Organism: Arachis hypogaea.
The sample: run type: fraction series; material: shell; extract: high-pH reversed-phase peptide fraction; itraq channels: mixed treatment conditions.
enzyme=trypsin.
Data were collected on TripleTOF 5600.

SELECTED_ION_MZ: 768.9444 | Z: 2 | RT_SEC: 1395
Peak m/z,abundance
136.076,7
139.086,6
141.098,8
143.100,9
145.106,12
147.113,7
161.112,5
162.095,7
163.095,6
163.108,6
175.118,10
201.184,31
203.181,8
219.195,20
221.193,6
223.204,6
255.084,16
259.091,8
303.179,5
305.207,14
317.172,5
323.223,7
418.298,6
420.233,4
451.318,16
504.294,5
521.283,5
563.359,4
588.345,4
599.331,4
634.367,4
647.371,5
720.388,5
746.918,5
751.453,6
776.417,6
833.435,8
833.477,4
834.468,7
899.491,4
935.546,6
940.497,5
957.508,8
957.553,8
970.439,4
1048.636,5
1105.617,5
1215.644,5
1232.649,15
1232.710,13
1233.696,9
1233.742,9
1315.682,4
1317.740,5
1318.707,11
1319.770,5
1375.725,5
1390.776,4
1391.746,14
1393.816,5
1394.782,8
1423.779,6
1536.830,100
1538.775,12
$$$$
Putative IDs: {"K(+304.21)FGLLANWQR": "possible, 50%", "(+304.21)-KFGLLANWQR": "unlikely, 5%"}
Precursor neutral mass: 1535.874 Da
Labelled peaks (first sequence):
175.118 → y1
957.508 → y8
1048.636 → b7
303.179 → y2
940.497 → y8-NH3
563.359 → b2-NH3